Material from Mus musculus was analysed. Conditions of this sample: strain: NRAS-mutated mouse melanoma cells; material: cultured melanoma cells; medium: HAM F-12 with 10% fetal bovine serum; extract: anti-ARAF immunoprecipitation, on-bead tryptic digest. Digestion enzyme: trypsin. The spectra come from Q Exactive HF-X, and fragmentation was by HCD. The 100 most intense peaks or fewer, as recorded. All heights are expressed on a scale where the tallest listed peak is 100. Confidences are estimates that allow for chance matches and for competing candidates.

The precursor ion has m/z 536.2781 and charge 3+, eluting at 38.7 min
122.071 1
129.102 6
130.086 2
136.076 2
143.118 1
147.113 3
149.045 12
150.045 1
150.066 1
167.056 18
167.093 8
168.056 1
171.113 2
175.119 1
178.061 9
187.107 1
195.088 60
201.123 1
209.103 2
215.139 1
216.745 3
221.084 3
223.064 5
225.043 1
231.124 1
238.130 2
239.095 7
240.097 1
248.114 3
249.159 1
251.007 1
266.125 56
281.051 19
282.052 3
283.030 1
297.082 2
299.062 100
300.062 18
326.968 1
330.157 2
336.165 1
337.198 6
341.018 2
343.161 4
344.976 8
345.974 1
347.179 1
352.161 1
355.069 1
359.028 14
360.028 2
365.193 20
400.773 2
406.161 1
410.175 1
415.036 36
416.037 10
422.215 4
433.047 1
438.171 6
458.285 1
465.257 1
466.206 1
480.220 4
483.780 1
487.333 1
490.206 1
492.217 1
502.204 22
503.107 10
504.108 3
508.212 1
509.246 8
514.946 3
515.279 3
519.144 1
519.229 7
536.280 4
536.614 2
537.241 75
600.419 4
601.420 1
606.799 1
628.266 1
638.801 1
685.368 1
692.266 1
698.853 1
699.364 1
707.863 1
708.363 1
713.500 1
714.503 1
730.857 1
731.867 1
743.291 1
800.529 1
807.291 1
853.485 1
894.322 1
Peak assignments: 129.102 is y1-H2O | 130.086 is y1-NH3 | 147.113 is y1 | 201.123 is y2-NH3 | 400.773 is y7(2+) | 458.285 is y8(2+) | 487.333 is y4 | 490.206 is b4 | 514.946 is p-CH4SO(3+) | 515.279 is p-CH4SO(3+)+i | 536.280 is p(3+) | 536.614 is p(3+)+i | 600.419 is y5 | 601.420 is y5+i | 628.266 is b6-CH4SO | 638.801 is b11(2+) | 692.266 is b6 | 713.500 is y6 | 714.503 is y6+i | 730.857 is b13(2+) | 743.291 is b7-CH4SO | 800.529 is y7 | 807.291 is b7 | 894.322 is b8
Candidate peptides:
1. RM[Oxidation]GESDDSILRLAK [90%]
Elemental formula: C65H115N21O24S | Mass error: -1.2 ppm | Intensity explained: 7% | Bonds covered: 8 of 13 | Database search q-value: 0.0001 | Precursor neutral mass: 1605.812 Da | Order not fixed by the main ion series: R1-E4, S5-D6, L12-A13